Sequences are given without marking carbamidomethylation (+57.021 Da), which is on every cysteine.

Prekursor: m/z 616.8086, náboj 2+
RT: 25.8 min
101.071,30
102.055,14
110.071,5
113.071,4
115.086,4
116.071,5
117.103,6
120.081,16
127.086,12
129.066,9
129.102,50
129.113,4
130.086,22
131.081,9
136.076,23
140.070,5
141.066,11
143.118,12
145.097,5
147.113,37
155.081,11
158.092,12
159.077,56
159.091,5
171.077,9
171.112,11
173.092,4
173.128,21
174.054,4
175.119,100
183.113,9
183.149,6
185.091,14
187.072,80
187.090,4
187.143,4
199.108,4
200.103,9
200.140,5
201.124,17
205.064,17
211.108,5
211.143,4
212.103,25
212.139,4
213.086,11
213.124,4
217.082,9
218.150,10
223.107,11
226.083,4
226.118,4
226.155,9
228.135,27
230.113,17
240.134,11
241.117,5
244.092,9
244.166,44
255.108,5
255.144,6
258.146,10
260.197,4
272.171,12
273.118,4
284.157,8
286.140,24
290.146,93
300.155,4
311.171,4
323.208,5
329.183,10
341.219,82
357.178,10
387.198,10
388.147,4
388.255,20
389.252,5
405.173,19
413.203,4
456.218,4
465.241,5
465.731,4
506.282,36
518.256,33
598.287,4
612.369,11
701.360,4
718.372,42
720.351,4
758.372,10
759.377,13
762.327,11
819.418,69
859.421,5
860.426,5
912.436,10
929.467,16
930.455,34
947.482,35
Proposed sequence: DAVQTTVIDDR
ID confidence: 99%
Monoisotopic mass: 1231.6044 Da; Mass error: -1.5 ppm; Protein match: Uncharacterized protein (PTTT1_LOCUS38751, A0A8J9SB00); Position in protein: 9-19; Neutral mass: 1231.603 Da; Residues whose order the peaks leave open: D1-A2, T6-V7
Peak assignments: 175.119 (y1); 290.146 (y2); 187.072 (b2); 819.418 (y7); 159.077 (a2); 718.372 (y6); 947.482 (y8); 930.455 (y8-NH3); 518.256 (y4); 101.071 (imm(Q)); 228.135 (VQ internal); 212.103 (QT-H2O internal); 286.140 (b3); 173.128 (TV-CO internal); 405.173 (y3); 230.113 (QT internal); 201.124 (TV internal); 929.467 (y8-H2O); 143.118 (AV-CO internal); 158.092 (y1-NH3); 171.112 (AV internal); 258.146 (a3); 329.183 (VQT internal); 183.113 (TV-H2O internal); 465.241 (y8-H2O²⁺); 200.140 (VQ-CO internal); 388.147 (y3-NH3); 129.113 (imm(R)); 273.118 (y2-NH3); 465.731 (y8-NH3²⁺); 598.287 (b6-H2O); 311.171 (VQT-H2O internal)

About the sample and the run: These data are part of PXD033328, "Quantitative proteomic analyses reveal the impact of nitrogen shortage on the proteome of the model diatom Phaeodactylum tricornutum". Taxonomy: Phaeodactylum tricornutum. The sample: strain: Pt1 CCMP2561; material: cells; time: 7 days. Peptides were produced with trypsin as the protease. Peptides were fragmented with HCD and the spectra were recorded on Q Exactive HF.